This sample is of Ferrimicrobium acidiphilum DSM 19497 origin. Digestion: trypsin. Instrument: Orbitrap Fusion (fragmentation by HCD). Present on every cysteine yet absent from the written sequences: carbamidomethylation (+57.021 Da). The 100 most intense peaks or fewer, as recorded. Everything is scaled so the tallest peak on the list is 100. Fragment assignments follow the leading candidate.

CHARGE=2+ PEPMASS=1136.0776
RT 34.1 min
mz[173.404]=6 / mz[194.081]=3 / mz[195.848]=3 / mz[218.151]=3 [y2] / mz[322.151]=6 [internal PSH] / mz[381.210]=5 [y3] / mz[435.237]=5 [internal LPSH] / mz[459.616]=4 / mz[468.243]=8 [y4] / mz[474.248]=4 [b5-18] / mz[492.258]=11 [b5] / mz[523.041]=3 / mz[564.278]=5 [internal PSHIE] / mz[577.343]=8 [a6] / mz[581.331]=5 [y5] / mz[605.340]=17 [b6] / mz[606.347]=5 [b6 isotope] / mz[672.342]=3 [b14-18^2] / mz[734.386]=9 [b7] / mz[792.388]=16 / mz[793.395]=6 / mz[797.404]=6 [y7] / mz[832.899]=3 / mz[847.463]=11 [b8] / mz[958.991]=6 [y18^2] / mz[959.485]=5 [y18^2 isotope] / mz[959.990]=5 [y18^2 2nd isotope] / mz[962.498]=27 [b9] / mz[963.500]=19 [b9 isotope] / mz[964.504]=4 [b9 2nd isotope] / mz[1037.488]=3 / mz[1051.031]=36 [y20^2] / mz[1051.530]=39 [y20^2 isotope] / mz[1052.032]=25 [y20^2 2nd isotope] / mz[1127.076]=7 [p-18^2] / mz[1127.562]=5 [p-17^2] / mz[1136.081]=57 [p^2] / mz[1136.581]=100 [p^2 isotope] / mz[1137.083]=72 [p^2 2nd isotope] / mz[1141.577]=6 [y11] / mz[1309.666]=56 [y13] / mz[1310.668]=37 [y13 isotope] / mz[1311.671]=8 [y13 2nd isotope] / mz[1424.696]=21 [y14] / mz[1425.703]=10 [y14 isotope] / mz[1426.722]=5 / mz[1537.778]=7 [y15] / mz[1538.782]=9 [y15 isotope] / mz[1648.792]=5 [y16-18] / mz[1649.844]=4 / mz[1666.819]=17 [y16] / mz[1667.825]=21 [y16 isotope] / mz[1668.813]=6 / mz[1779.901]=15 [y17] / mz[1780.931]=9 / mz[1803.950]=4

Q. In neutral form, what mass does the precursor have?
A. 2270.141 Da, which is the difference m/z − 1.00728 multiplied by 2.

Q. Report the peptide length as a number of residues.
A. Its length is 22 residues.

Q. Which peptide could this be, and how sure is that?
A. GLPSHIELDPASSGLSEISYAK
Assignment confidence: 99%

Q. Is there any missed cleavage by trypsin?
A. Count: 0.

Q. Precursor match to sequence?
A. theoretical_mz=1136.0788; error=-1.1 ppm.

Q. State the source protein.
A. mRNA interferase (mazF9, A0A0D8FWG6), residues 54 to 75.